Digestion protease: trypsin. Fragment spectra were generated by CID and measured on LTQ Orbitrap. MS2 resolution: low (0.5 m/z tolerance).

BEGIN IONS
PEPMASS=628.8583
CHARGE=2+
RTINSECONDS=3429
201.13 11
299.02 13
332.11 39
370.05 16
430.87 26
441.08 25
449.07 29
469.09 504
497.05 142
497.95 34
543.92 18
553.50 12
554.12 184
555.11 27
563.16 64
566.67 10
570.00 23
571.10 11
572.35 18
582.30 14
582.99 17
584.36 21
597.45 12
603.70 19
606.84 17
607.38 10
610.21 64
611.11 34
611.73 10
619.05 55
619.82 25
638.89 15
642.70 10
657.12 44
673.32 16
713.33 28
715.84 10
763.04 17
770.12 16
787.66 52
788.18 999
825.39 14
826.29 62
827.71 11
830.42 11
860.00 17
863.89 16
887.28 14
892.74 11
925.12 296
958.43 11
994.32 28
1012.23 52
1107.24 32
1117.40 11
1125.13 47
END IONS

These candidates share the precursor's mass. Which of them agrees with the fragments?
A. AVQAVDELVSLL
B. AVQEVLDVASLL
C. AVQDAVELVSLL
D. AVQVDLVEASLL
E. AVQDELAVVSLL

The answer is A.

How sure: firm
Assignments: 332.11 = y3, 430.87 = y4, 441.08 = a5, 469.09 = b5, 713.33 = b7, 788.18 = y7, 826.29 = b8, 925.12 = b9, 994.32 = b10-H2O, 1012.23 = b10, 1107.24 = b11-H2O